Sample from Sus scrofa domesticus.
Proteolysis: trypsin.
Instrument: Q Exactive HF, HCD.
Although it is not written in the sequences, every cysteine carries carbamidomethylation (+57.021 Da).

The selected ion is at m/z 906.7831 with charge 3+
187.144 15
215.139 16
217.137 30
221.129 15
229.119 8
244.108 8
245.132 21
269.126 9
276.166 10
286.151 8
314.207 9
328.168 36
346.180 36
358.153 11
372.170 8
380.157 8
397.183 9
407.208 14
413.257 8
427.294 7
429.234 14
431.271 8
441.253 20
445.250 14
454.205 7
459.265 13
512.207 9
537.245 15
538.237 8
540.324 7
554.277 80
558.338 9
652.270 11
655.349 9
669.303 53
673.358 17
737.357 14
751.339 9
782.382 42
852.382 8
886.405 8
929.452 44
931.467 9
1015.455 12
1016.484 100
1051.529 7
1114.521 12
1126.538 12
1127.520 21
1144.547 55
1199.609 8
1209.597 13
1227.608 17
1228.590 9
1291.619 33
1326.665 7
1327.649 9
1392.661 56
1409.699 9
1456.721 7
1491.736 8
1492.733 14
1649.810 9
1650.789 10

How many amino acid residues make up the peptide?
Length: 24 residues.

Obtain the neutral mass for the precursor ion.
The m/z less the proton mass (1.00728), all multiplied by 3, is 2717.327 Da.

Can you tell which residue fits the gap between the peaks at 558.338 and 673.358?
The step is 115.020; aspartate (D) has residue mass 115.027 and matches it.

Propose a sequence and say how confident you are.
IMTLVDPNGQGTVTFQSFIDFMTR
Reliability: near certain, 99%
Alternatives: n/a

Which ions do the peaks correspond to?
187.144 internal TL-CO; 215.139 internal TL; 217.137 a2; 229.119 internal ID; 245.132 b2; 269.126 y4-NH3^2; 276.166 y2; 314.207 internal TLV; 328.168 b3-H2O; 346.180 b3; 397.183 internal PNGQ; 407.208 y3; 429.234 internal TLVD; 431.271 a4; 441.253 b4-H2O; 445.250 internal MTLV; 454.205 internal PNGQG; 459.265 b4; 537.245 y4-NH3; 540.324 b5-H2O; 554.277 y4; 558.338 b5; 652.270 y5-NH3; 655.349 b6-H2O; 669.303 y5; 673.358 b6; 737.357 y12-H2O^2; 782.382 y6; 929.452 y7; 1016.484 y8; 1051.529 b10-H2O; 1127.520 y9-NH3; 1144.547 y9; 1199.609 a12; 1209.597 b12-H2O; 1227.608 b12; 1228.590 y22-H2O^2; 1291.619 y10; 1326.665 b13; 1392.661 y11; 1409.699 b14-H2O; 1491.736 y12; 1492.733 y12 iso1; 1649.810 y14